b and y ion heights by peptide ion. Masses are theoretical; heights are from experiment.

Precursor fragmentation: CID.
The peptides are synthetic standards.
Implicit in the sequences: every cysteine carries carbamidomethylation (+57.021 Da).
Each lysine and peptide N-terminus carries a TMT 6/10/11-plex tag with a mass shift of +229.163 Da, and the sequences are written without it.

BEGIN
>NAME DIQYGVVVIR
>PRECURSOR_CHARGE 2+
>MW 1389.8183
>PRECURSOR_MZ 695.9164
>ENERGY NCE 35
1046.636 / 100 [y_9]
345.197 / 94 [b_1]
1216.714 / 46 [b_9]
1004.561 / 28 [b_7]
805.493 / 27 [y_7]
1103.630 / 27 [b_8]
642.430 / 26 [y_6]
905.493 / 24 [b_6]
458.281 / 22 [b_2]
806.425 / 18 [b_5]
933.552 / 18 [y_8]
586.340 / 17 [b_3]
387.271 / 12 [y_3]
486.340 / 7 [y_4]
585.408 / 7 [y_5]
749.403 / 7 [b_4]
288.203 / 6 [y_2]
523.821 / 5 [y_9(2+)]
293.208 / 2 [y_5(2+)]
321.719 / 1 [y_6(2+)]
END

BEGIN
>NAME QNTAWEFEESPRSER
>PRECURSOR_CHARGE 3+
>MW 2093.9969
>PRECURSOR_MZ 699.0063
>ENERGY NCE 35
960.950 / 100 [b_14(2+)]
568.770 / 80 [y_9(2+)]
644.357 / 64 [b_4]
959.478 / 59 [b_6]
366.193 / 49 [y_6(2+)]
430.715 / 35 [y_7(2+)]
830.436 / 31 [b_5]
1235.589 / 17 [b_8]
869.395 / 16 [y_14(2+)]
1364.632 / 16 [b_9]
852.913 / 14 [b_12(2+)]
860.422 / 13 [y_7]
391.194 / 12 [y_3]
573.319 / 12 [b_3]
358.229 / 10 [b_1]
726.331 / 10 [y_11(2+)]
761.850 / 10 [y_12(2+)]
896.429 / 9 [b_13(2+)]
472.272 / 8 [b_2]
812.374 / 8 [y_13(2+)]
322.677 / 7 [y_5(2+)]
731.379 / 7 [y_6]
1106.547 / 7 [b_7]
633.291 / 5 [y_10(2+)]
495.236 / 3 [y_8(2+)]
547.295 / 3 [y_4]
989.465 / 3 [y_8]
1136.533 / 3 [y_9]
1451.664 / 3 [b_10]
304.162 / 2 [y_2]
END

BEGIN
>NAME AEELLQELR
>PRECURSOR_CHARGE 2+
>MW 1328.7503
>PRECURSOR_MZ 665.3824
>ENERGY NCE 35
1042.562 / 100 [b_7]
288.203 / 57 [y_2]
785.461 / 41 [b_5]
559.292 / 35 [b_3]
913.519 / 30 [b_6]
900.515 / 28 [y_7]
672.377 / 27 [b_4]
771.472 / 25 [y_6]
1155.646 / 21 [b_8]
1029.557 / 20 [y_8]
430.250 / 17 [b_2]
301.207 / 8 [b_1]
658.388 / 8 [y_5]
545.304 / 6 [y_4]
273.156 / 4 [y_4(2+)]
417.246 / 3 [y_3]
329.698 / 1 [y_5(2+)]
END

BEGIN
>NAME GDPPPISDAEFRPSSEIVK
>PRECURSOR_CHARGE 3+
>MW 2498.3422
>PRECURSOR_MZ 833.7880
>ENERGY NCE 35
1049.573 / 100 [y_17(2+)]
402.219 / 26 [b_2]
746.422 / 15 [y_11(2+)]
646.382 / 10 [y_9(2+)]
1008.520 / 5 [b_8]
952.520 / 4 [y_15(2+)]
988.588 / 4 [y_7]
376.276 / 3 [y_1]
588.428 / 3 [y_3]
756.388 / 3 [b_12(2+)]
1001.046 / 3 [y_16(2+)]
803.936 / 2 [y_12(2+)]
804.503 / 2 [y_5]
806.461 / 2 [b_6]
1208.600 / 2 [b_10]
1291.757 / 2 [y_9]
1491.837 / 2 [y_11]
287.192 / 1 [b_1]
475.344 / 1 [y_2]
693.377 / 1 [b_5]
1062.544 / 1 [b_18(2+)]
1511.769 / 1 [b_12]
END

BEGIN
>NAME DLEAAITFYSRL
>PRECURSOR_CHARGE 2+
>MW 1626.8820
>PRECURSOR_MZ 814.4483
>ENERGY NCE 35
748.901 / 100 [b_11(2+)]
786.414 / 52 [y_6]
642.353 / 15 [y_11(2+)]
729.398 / 15 [b_5]
1041.573 / 15 [y_9]
345.197 / 13 [b_1]
587.324 / 12 [b_3]
585.811 / 11 [y_10(2+)]
685.367 / 10 [y_5]
842.482 / 10 [b_6]
658.361 / 9 [b_4]
1283.699 / 9 [y_11]
899.499 / 8 [y_7]
1170.615 / 8 [y_10]
943.530 / 7 [b_7]
970.536 / 6 [y_8]
458.281 / 4 [b_2]
538.298 / 4 [y_4]
521.290 / 3 [y_9(2+)]
1253.661 / 3 [b_9]
485.771 / 2 [y_8(2+)]
1090.598 / 2 [b_8]
1340.694 / 2 [b_10]
END

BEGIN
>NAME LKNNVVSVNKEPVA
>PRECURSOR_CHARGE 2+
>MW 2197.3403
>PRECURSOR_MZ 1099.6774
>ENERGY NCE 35
957.093 / 100 [b_11(2+)]
1055.154 / 36 [b_13(2+)]
892.572 / 23 [b_10(2+)]
928.598 / 13 [b_4]
1027.666 / 13 [b_5]
1072.620 / 12 [y_8]
886.520 / 10 [y_6]
1126.735 / 10 [b_6]
1005.619 / 9 [b_12(2+)]
814.555 / 8 [b_3]
700.512 / 6 [b_2]
985.588 / 6 [y_7]
1213.767 / 6 [b_7]
1426.878 / 6 [b_9]
713.943 / 5 [b_9(2+)]
1171.688 / 5 [y_9]
772.477 / 4 [y_5]
1312.835 / 4 [b_8]
1270.757 / 2 [y_10]
1384.800 / 2 [y_11]
1498.843 / 2 [y_12]
1913.179 / 2 [b_11]
415.219 / 1 [y_4]
586.348 / 1 [y_9(2+)]
607.387 / 1 [b_7(2+)]
692.904 / 1 [y_11(2+)]
END

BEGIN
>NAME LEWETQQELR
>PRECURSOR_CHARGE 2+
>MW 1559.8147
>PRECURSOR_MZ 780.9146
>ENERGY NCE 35
1089.532 / 100 [y_8]
472.297 / 84 [b_2]
1273.626 / 82 [b_8]
787.419 / 74 [b_4]
1218.575 / 64 [y_9]
658.376 / 41 [b_3]
288.203 / 38 [y_2]
343.254 / 36 [b_1]
903.453 / 36 [y_7]
1016.525 / 33 [b_6]
888.466 / 29 [b_5]
1144.584 / 26 [b_7]
1386.710 / 26 [b_9]
774.410 / 16 [y_6]
673.363 / 11 [y_5]
545.304 / 10 [y_4]
417.246 / 4 [y_3]
END